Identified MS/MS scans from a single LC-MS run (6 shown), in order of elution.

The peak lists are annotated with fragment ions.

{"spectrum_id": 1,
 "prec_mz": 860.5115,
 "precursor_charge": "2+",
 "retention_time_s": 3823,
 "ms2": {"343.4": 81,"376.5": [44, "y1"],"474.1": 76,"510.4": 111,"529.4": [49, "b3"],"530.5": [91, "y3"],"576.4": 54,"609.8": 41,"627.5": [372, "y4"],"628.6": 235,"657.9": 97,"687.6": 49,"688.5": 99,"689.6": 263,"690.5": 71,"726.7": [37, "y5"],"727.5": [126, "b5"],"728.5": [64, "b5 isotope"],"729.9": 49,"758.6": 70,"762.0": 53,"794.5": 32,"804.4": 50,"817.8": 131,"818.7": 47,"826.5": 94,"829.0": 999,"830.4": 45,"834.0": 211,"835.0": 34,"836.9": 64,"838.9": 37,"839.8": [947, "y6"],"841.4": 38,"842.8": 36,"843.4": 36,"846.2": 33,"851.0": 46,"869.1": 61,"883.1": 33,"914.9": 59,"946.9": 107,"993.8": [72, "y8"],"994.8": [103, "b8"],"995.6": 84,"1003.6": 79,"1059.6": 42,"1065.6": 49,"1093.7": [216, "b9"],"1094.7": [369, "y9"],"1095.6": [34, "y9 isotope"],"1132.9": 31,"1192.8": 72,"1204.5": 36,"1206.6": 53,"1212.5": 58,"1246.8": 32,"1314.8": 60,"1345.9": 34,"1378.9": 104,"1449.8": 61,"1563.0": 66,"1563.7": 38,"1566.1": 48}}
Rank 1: (tmt)-ANNPTPGLVPGPK(tmt)
Probability: 95%
PTMs: a TMT 6/10/11-plex tag on the N-terminus and a TMT 6/10/11-plex tag on K13

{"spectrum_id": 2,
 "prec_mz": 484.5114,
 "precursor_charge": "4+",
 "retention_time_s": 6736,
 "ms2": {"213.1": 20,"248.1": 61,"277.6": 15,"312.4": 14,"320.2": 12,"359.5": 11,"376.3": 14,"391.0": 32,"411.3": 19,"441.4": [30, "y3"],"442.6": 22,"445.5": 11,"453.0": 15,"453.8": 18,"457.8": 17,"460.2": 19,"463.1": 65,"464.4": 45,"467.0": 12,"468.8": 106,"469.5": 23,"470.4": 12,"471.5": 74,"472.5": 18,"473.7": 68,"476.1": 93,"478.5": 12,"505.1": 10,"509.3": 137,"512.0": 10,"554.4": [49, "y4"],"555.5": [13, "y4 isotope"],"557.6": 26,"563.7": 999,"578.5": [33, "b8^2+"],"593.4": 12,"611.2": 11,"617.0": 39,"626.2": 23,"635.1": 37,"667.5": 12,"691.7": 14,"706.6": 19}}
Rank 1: (tmt)-SC(cam)YLSSLDLLLEHR
Probability: 90%
PTMs: a TMT 6/10/11-plex tag on the N-terminus and carbamidomethylation on C2

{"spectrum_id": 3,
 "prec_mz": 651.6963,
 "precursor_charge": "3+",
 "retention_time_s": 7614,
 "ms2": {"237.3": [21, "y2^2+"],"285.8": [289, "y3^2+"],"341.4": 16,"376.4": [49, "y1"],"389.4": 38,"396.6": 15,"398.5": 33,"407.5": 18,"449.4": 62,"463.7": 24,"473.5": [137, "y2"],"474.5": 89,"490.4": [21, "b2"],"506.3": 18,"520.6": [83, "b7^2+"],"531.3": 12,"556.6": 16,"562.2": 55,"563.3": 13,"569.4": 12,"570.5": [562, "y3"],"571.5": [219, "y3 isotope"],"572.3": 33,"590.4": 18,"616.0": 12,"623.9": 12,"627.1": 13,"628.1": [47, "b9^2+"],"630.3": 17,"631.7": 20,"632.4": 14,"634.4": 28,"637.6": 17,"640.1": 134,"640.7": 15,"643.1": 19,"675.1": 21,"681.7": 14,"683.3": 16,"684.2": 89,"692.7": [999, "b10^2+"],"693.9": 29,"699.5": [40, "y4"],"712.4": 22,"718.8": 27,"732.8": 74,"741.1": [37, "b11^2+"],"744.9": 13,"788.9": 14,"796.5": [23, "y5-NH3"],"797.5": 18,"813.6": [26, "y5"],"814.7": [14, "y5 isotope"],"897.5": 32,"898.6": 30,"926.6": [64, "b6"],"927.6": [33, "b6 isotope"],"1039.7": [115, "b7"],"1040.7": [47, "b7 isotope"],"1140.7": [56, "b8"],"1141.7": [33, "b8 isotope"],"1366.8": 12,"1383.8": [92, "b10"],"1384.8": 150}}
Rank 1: (tmt)-FIFSSDITNEPPK(tmt)
Probability: 99%
PTMs: a TMT 6/10/11-plex tag on the N-terminus and a TMT 6/10/11-plex tag on K13

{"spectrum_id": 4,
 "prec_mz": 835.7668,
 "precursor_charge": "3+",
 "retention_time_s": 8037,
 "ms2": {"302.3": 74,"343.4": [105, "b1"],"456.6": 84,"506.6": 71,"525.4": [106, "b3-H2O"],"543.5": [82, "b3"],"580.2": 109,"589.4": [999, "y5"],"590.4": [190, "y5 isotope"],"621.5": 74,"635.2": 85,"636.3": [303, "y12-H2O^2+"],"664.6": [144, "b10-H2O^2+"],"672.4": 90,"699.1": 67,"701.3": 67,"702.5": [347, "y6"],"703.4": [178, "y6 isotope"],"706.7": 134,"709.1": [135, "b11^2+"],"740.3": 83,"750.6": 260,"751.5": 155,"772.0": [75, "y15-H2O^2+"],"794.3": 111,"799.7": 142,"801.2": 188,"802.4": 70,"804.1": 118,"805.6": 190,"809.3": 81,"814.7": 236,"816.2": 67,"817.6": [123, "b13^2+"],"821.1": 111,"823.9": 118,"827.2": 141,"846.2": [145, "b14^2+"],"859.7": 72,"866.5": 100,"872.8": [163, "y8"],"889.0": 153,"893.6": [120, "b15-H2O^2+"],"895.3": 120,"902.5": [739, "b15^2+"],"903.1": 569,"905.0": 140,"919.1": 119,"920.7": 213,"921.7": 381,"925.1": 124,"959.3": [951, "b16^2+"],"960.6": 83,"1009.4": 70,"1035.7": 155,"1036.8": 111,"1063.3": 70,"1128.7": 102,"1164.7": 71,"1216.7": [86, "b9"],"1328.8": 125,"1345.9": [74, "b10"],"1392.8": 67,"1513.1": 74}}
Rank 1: (tmt)-LSLQNC(cam)GLTEAGC(cam)GILPGM(ox)LR
Probability: 90%
PTMs: a TMT 6/10/11-plex tag on the N-terminus, carbamidomethylation on C6, carbamidomethylation on C13 and oxidation on M19

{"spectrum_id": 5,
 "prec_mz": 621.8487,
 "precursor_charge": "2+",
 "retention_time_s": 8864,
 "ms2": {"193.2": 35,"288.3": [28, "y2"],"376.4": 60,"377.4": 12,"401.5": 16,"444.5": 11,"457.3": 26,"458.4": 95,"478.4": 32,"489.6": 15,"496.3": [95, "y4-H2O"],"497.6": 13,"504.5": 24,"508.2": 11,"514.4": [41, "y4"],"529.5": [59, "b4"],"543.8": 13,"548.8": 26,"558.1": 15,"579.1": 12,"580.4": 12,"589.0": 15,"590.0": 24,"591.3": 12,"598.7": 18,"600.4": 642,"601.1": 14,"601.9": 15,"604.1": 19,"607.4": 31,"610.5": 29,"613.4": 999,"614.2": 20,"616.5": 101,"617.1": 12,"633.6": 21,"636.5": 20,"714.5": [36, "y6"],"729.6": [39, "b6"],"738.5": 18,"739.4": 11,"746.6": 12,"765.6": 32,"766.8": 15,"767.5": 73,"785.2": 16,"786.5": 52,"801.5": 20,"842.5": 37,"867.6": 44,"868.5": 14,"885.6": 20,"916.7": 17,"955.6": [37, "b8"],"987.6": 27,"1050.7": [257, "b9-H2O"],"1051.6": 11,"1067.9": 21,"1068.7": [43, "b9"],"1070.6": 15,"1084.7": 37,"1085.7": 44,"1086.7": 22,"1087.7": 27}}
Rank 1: (ac)-M(ox)NPQTVLLLR
Probability: 95%
PTMs: acetylation on the N-terminus and oxidation on M1

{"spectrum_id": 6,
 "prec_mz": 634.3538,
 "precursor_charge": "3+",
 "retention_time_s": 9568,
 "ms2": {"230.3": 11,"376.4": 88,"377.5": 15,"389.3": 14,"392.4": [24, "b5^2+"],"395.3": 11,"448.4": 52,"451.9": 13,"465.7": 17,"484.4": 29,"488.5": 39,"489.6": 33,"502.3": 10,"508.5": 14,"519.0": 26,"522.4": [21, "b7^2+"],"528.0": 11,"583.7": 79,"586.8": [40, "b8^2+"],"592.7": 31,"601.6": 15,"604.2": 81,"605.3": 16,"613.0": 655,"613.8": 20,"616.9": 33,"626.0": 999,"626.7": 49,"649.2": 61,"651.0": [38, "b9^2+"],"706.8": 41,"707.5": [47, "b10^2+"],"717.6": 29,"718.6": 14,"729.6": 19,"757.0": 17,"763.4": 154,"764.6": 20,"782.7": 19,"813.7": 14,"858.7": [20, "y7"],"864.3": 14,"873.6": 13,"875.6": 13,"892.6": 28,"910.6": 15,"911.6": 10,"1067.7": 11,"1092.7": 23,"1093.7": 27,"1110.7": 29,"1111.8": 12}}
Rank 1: (tmt)-HFGPDFLEQIVLTR
Probability: 90%
PTMs: a TMT 6/10/11-plex tag on the N-terminus

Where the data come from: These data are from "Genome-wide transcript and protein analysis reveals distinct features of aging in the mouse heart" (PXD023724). The sample analysed here came from Mus musculus. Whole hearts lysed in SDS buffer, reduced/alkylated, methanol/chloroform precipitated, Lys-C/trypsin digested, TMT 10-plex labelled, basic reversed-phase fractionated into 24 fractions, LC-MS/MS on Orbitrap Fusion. The sample: strain: Diversity Outbred; material: heart; mixed in run: 10 mice of ages 6, 12 and 18 months, both sexes. Digestion enzyme: trypsin. Measured on Orbitrap Fusion (CID). MS2 resolution: low (0.5 m/z tolerance).